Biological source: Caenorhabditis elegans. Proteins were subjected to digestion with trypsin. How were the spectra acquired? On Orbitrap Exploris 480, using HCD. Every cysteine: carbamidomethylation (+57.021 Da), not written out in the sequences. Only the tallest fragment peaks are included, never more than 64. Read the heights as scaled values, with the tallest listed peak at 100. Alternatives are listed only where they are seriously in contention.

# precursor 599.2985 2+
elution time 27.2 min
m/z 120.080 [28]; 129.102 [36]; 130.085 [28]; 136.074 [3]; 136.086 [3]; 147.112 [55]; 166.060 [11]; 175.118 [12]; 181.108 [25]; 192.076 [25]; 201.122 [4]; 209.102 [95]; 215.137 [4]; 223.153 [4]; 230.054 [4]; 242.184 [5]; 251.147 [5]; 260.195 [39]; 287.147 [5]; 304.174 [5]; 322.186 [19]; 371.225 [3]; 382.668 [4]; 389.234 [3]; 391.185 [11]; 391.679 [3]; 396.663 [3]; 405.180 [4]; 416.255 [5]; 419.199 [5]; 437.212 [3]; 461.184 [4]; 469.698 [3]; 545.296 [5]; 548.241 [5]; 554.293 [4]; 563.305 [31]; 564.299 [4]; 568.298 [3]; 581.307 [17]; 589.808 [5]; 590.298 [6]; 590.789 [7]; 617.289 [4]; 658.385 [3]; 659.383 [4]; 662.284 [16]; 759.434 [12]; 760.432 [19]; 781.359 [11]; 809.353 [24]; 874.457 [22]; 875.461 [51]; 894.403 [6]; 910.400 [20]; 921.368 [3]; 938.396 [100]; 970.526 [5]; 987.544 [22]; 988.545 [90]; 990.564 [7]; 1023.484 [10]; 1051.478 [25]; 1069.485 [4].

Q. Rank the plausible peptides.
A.
1. FRDENFELK, probability 99%

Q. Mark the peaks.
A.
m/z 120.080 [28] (imm F); 129.102 [36] (y1-H2O); 130.085 [28] (y1-NH3); 136.074 [3] (unassigned); 136.086 [3] (unassigned); 147.112 [55] (y1); 166.060 [11] (unassigned); 175.118 [12] (unassigned); 181.108 [25] (unassigned); 192.076 [25] (unassigned); 201.122 [4] (unassigned); 209.102 [95] (unassigned); 215.137 [4] (unassigned); 223.153 [4] (unassigned); 230.054 [4] (unassigned); 242.184 [5] (y2-H2O); 251.147 [5] (unassigned); 260.195 [39] (y2); 287.147 [5] (b2-NH3); 304.174 [5] (b2); 322.186 [19] (unassigned); 371.225 [3] (y3-H2O); 382.668 [4] (unassigned); 389.234 [3] (y3); 391.185 [11] (unassigned); 391.679 [3] (unassigned); 396.663 [3] (b6-NH3²⁺); 405.180 [4] (b6²⁺); 416.255 [5] (unassigned); 419.199 [5] (b3); 437.212 [3] (unassigned); 461.184 [4] (b7-NH3²⁺); 469.698 [3] (b7²⁺); 545.296 [5] (unassigned); 548.241 [5] (b4); 554.293 [4] (unassigned); 563.305 [31] (unassigned); 564.299 [4] (unassigned); 568.298 [3] (unassigned); 581.307 [17] (unassigned); 589.808 [5] (unassigned); 590.298 [6] (unassigned); 590.789 [7] (precursor-NH3²⁺); 617.289 [4] (unassigned); 658.385 [3] (unassigned); 659.383 [4] (unassigned); 662.284 [16] (b5); 759.434 [12] (unassigned); 760.432 [19] (unassigned); 781.359 [11] (a6); 809.353 [24] (b6); 874.457 [22] (unassigned); 875.461 [51] (unassigned); 894.403 [6] (y7); 910.400 [20] (a7); 921.368 [3] (b7-NH3); 938.396 [100] (b7); 970.526 [5] (unassigned); 987.544 [22] (unassigned); 988.545 [90] (unassigned); 990.564 [7] (unassigned); 1023.484 [10] (a8); 1051.478 [25] (b8); 1069.485 [4] (unassigned).

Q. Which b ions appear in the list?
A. b2, b3, b4, b5, b6, b7 and b8.

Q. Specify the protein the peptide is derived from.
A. Peptidyl-prolyl cis-trans isomerase 11 (cyn-11, P52018), residues 101 to 109.